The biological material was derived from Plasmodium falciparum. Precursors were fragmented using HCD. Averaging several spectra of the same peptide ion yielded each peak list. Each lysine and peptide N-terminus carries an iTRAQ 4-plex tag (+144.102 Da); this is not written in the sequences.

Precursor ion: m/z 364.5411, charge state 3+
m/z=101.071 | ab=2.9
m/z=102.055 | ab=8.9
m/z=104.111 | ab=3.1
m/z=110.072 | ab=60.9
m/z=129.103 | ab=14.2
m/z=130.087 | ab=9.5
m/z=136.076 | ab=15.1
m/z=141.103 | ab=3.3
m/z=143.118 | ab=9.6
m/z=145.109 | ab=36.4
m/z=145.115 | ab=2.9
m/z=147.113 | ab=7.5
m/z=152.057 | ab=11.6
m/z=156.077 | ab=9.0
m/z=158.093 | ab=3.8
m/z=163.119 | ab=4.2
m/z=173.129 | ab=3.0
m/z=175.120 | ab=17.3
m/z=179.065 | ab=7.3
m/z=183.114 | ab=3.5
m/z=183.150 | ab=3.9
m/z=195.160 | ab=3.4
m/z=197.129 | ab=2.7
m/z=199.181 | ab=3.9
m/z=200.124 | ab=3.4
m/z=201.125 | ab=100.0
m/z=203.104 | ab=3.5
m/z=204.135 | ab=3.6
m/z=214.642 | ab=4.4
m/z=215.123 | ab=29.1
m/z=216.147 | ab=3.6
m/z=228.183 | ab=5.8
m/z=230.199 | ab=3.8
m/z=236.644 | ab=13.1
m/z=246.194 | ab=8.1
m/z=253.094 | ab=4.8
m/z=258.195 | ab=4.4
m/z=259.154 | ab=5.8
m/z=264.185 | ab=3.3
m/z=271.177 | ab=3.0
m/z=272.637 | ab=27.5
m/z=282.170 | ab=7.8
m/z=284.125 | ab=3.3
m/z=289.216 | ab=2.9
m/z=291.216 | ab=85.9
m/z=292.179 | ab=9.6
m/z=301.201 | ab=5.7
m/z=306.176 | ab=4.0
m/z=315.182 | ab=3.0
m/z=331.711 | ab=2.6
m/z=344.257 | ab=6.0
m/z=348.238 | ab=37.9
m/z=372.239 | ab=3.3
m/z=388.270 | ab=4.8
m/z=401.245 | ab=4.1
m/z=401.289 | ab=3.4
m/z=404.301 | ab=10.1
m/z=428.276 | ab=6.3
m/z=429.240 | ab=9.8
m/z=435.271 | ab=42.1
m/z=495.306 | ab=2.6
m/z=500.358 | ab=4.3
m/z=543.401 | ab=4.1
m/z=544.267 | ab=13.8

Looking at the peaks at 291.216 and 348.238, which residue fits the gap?
A gap of 57.022 fits glycine (G), residue mass 57.021.

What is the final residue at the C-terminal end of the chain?
Lysine (K).

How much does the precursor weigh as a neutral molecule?
A neutral mass of 1090.601 Da follows from (m/z − 1.00728) × 3.

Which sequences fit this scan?
FHDISGK (prob. 98%)

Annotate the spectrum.
| m/z | ion |
|---|---|
| 110.07 | immonium H |
| 145.11 | whole tag |
| 173.13 | internal-IS-CO |
| 183.11 | internal-IS-H2O |
| 201.13 | internal-IS |
| 215.12 | b(2)^2 |
| 253.09 | internal-HD |
| 264.19 | a(1) |
| 272.64 | b(3)^2 |
| 291.22 | y(1) |
| 292.18 | b(1) |
| 348.24 | y(2) |
| 401.25 | a(2) |
| 429.24 | b(2) |
| 435.27 | y(3) |
| 544.27 | b(3) |

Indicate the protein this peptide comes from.
Aminopeptidase N (M1AAP, O96935), residues 1010 to 1016.

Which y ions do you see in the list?
y1, y2 and y3.